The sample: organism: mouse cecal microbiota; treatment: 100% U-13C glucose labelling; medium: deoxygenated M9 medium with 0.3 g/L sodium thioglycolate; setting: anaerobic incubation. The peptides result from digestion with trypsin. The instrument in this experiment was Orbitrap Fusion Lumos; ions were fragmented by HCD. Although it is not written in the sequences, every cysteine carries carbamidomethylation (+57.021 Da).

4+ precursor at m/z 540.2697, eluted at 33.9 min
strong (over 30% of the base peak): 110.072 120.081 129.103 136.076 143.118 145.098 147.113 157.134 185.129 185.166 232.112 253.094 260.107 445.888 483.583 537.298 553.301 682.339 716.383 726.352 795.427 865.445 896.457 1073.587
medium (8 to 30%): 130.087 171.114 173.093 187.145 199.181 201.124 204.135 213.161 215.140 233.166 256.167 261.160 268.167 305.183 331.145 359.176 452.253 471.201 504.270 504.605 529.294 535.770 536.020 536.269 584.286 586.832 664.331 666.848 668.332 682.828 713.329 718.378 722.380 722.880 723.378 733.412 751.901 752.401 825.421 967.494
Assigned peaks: y1 +K 147.113; y2 +G 204.135; y3 +T 305.183; y4 +F 452.253; y5 +T 553.301; y6 +E 682.339; y7 +I 795.427; y14++ 723.378; b2 +HD 253.094; b4 +AF 471.201; b5 +I 584.286; b6 +E 713.329; y1-H2O 129.103; y1-NH3 130.087; y5-NH3 536.269; y6-H2O 664.331; p-H2O++++ 535.770; p-NH3++++ 536.020; immonium H 110.072; immonium F 120.081
Sequence: HDAFIEHDGKGGVIETFTGK
How sure: confident
Precursor error: +0.3 ppm; Explained intensity: 32%; Backbone bonds with an ion: 11 of 19; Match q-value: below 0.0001; Observed mass: 2157.050 Da; Order taken from the database: H1-D2, A3-F4, H7-V13